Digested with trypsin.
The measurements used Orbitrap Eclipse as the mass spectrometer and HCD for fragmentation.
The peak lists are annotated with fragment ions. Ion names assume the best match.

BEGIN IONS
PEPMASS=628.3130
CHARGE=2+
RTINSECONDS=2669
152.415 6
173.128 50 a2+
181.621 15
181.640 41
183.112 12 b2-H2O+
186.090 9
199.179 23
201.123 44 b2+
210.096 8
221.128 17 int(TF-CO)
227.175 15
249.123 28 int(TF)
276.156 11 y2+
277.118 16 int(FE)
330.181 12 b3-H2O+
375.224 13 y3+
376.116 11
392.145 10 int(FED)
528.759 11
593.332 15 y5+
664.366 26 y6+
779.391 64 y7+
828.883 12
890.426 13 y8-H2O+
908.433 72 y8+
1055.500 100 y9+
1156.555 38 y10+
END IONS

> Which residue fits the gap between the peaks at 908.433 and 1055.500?
The gap equals 147.067 and corresponds to phenylalanine (F), which has a residue mass of 147.068.

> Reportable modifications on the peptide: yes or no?
Modifications to report: none.

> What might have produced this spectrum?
{"VTFEDAFAVEK": 0.99}